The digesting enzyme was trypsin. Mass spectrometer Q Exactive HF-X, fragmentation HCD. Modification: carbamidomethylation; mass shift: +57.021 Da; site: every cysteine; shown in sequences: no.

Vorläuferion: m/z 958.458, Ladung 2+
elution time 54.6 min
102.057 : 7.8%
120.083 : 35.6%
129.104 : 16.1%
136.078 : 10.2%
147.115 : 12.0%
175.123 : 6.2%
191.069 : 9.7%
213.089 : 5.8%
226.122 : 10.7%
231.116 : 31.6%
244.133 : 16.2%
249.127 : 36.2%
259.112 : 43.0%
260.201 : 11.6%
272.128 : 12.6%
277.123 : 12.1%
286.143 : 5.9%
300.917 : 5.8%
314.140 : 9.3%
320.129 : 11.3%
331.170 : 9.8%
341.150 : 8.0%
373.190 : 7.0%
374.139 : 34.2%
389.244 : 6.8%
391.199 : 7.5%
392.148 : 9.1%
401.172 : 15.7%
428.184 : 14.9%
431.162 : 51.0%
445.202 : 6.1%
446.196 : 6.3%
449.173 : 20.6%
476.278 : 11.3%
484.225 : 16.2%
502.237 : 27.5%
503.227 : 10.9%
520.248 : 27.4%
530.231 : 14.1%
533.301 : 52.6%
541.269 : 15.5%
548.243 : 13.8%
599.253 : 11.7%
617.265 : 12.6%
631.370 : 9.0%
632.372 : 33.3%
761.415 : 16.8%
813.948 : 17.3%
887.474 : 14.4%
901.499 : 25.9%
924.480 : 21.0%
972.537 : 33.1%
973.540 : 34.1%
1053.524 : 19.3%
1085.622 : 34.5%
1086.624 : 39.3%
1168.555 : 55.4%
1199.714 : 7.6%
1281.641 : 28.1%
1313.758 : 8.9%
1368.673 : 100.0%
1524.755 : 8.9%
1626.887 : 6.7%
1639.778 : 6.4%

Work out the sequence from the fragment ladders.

A neutral mass of 1914.901 Da follows from the precursor at m/z 958.458 with charge 2+.

y series from the C-terminal end, starting value H2O + H+ (19.018):
y1 147.115: +128.097 = K
y2 260.201: +113.086 = L/I
y3 389.244: +129.043 = E
y4 476.278: +87.034 = S
y5 533.301: +57.023 = G
y6 632.372: +99.071 = V
y7 761.415: +129.043 = E
y8 924.480: +163.065 = Y
y9 1053.524: +129.044 = E
y10 1168.555: +115.031 = D
y11 1281.641: +113.086 = L/I
y12 1368.673: +87.032 = S
y(n) 1524.755: +156.082 = possibly R, or G + V (order not shown)
Intact peptide (MH+) less the final y ion: 391.15 = an unresolved gap

b series | from N-terminus | start H+ (1.007):
b2 277.123: +276.116 = possibly E + F (order not shown)
b3 392.148: +115.025 = D
b4 449.173: +57.025 = G
b5 548.243: +99.070 = V

Combined: [276.116 Da]DGVSLDEYEVGSELK. These steps give only the mass of each gap. Any L could be I.

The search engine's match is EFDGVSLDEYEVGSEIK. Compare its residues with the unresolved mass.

276.116: EF, 276.111 by calculation
The whole peptide comes to 1914.873 Da, against 1914.901 measured.

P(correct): 99%
Fragment annotation: 102.057 = a1, 120.083 = imm. F, 129.104 = y1-H2O, 136.078 = imm. Y, 147.115 = y1, 226.122 = internal-GVS-H2O, 244.133 = internal-GVS, 249.127 = a2, 259.112 = b2-H2O, 260.201 = y2, 272.128 = internal-DGV, 277.123 = b2, 286.143 = internal-EVG, 320.129 = internal-FDG, 374.139 = b3-H2O, 389.244 = y3, 392.148 = b3, 431.162 = b4-H2O, 445.202 = internal-SLDE, 449.173 = b4, 476.278 = y4, 520.248 = a5, 530.231 = b5-H2O, 533.301 = y5, 548.243 = b5, 617.265 = b6-H2O, 632.372 = y6, 761.415 = y7, 924.480 = y8, 1053.524 = y9, 1168.555 = y10, 1281.641 = y11, 1368.673 = y12, 1524.755 = y14
Further peaks fit a co-eluting peptide: AAFPDTNIIAGNVATAAAAR/2 at m/z 958.02, with 175.123 = y1, 502.237 = b5, 901.499 = y10, 972.537 = y11, 1085.622 = y12